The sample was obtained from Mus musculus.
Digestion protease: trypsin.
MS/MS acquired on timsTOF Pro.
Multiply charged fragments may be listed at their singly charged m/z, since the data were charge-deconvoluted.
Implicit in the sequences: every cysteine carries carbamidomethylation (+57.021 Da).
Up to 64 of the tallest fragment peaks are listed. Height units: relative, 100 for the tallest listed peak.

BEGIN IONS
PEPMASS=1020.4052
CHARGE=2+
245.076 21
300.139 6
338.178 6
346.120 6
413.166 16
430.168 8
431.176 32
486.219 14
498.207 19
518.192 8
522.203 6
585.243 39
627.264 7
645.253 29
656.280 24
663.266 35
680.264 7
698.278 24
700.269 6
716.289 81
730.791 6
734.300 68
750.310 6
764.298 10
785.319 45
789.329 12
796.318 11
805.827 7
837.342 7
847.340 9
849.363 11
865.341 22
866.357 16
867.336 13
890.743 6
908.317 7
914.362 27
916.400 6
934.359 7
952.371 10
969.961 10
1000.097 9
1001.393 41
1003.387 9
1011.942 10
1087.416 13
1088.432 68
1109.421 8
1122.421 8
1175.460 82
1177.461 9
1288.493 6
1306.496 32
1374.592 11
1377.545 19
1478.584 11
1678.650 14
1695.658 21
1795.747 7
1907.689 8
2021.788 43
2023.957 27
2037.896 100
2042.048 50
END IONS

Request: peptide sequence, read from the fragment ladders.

With a charge of 2+, the precursor at m/z 1020.4052 amounts to 2038.796 Da as a neutral molecule.

The y series goes from the C-terminus, and its starting value is water plus a proton (19.018):
y2 338.178: +319.160 = a gap (could be R + Y, in either order)
y3 498.207: +160.029 = C(+57.02)
y4 585.243: +87.036 = S
y5 656.280: +71.037 = A
y6 785.319: +129.039 = E
y7 914.362: +129.043 = E
y8 1001.393: +87.031 = S
y9 1088.432: +87.039 = S
y10 1175.460: +87.028 = S
y11 1306.496: +131.036 = M
y12 1377.545: +71.049 = A
y13 1478.584: +101.039 = T
Remainder from the last y ion to MH+: 561.22 = an unassigned stretch

We read the b series from the N-terminus, starting from a proton (1.007):
b2 245.076: +244.069 = a gap (could be D + E, or M(+15.99) + P, in either order)
b4 431.176: +186.100 = a gap (could be S + V, in either order)
b6 663.266: +232.090 = a gap (could be M + T, in either order)
b7 734.300: +71.034 = A
b8 865.341: +131.041 = M
b9 952.371: +87.030 = S

Joining the ladders at b 431.176 and y 1478.584: 131.05 = M

These steps get as far as <gap 244.069><gap 186.100>MTAMSSSEEASC<gap 319.160>, leaving the gaps open.

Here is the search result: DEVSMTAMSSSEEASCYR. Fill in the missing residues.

DE weighs 244.070, for the gap of 244.069.
VS weighs 186.100, for the gap of 186.100.
YR weighs 319.164, for the gap of 319.160.
Its calculated mass is 2038.792 Da, and the precursor gives 2038.796.

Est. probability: 99%
Fragment assignments:
y2 338.178
y3 498.207
y4 585.243
y5 656.280
y6 785.319
y7 914.362
y8 1001.393
y9 1088.432
y10 1175.460
y11 1306.496
y12 1377.545
y13 1478.584
y16 1795.747
b2 245.076
b4 431.176
b6 663.266
b7 734.300
b8 865.341
b9 952.371
y11-H2O 1288.493
y12-H2O++ 680.264
y13-H2O++ 730.791
y14-H2O++ 796.318
y15-H2O 1678.650
b4-H2O 413.166
b6-H2O 645.253
b7-H2O 716.289
b8-H2O 847.340
b9-H2O 934.359
a8 837.342